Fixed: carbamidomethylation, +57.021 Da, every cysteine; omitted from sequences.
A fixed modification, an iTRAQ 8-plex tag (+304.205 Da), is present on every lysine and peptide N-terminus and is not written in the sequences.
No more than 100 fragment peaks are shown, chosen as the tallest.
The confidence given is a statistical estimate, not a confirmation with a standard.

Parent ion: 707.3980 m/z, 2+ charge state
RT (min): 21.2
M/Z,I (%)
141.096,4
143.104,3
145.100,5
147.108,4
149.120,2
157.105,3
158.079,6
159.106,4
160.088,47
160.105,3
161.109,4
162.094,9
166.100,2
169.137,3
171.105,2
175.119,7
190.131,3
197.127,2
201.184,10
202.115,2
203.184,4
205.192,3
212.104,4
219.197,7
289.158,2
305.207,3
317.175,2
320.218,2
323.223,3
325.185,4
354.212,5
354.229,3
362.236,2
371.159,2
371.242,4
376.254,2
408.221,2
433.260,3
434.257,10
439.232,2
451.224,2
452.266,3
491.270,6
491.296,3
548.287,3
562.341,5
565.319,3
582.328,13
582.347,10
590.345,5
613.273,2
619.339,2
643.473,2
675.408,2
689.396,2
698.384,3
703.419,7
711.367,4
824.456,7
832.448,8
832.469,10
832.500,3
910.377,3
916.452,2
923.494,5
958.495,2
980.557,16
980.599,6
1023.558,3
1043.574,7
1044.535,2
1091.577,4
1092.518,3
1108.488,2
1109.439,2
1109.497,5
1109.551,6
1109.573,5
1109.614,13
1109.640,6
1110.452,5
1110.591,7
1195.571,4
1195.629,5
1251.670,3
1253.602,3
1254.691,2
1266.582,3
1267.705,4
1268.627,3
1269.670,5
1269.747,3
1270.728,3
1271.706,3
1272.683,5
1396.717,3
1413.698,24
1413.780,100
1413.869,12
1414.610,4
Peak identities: y1 = 175.119, y3 = 371.242, y5 = 582.328, y6 = 711.367, y7 = 824.456, y9 = 980.557, b1 = 434.257, b2 = 491.270, b3 = 590.345, b4 = 703.419, b5 = 832.469, b7 = 1043.574, y3-NH3 = 354.212, y5-NH3 = 565.319, a3 = 562.341
Likeliest peptide: EGVLEPNPVR
How sure: confident, 99%
Modified residues: only the fixed ones
Chemical formula: C55[13C]7H104N17[15N]O19
Share of listed intensity explained: 18%
Backbone bonds with an ion: 7 of 9
Protein: Coiled-coil domain-containing protein 9 (Ccdc9, Q8VC31)
Protein positions: 181-190
Taxon: Mus musculus

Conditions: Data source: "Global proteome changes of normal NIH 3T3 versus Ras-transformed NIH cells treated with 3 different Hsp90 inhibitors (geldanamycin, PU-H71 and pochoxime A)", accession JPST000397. In terms of species, the sample is from Mus musculus. Recorded for this sample: material: cultured fibroblast cells; time: 24 h treatment; medium: DMEM with 10% fetal bovine serum; mixed in run: normal NIH-3T3 and Ras-transformed NIH-3T3 cells treated with vehicle (DMSO), geldanamycin, PU-H71 or pochoxime A. Peptides were produced with trypsin as the protease. Which instrument? TripleTOF 5600.